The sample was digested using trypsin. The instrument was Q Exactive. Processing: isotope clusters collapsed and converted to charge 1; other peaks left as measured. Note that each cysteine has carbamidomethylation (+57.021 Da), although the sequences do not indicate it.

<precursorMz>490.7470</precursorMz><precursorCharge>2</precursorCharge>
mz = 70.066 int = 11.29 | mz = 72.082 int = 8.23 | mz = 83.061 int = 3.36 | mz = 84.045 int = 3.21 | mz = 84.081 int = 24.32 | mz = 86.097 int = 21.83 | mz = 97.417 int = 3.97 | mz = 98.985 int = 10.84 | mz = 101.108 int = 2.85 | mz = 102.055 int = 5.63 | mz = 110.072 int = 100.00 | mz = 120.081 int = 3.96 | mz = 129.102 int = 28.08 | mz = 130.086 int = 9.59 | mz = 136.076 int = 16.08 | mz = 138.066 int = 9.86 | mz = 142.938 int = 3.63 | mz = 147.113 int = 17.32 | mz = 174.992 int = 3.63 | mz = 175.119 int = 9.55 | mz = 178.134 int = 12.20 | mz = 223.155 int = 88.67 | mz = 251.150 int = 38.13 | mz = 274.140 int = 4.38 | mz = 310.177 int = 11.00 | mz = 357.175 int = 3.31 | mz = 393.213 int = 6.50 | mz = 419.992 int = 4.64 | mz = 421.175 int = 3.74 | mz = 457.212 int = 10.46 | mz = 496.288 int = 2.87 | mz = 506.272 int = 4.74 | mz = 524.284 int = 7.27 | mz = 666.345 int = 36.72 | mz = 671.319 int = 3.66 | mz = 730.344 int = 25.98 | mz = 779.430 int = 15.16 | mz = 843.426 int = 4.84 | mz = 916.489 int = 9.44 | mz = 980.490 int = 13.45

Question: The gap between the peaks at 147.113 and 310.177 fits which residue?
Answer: The distance between the peaks is 163.064, which fits the residue mass of tyrosine (Y), 163.063.

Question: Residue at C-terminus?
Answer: K (lysine).

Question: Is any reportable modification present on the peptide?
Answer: Yes, the peptide bears oxidation on M6.

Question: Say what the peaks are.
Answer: y1 (147.113); y2 (310.177); y3 (457.212); y6 (730.344); y7 (843.426); b2 (251.150); b5 (524.284); b6 (671.319); y1-H2O (129.102); y1-NH3 (130.086); y3-CH4SO (393.213); y6-CH4SO (666.345); y7-CH4SO (779.430); b5-H2O (506.272); a2 (223.155); a5 (496.288); p (980.490); internal-SSV (274.140); internal-SSVM(ox) (421.175); immonium V (72.082); immonium K-NH3 (84.081); immonium L/I (86.097); immonium K (101.108); immonium H (110.072); immonium Y (136.076)

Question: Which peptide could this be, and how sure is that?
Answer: HISSVM(ox)YK
Conf.: 99%

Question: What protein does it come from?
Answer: Nebulin (NEB, P20929, Homo sapiens), residues 7911 to 7918; it is shared, with other genes numbering 1.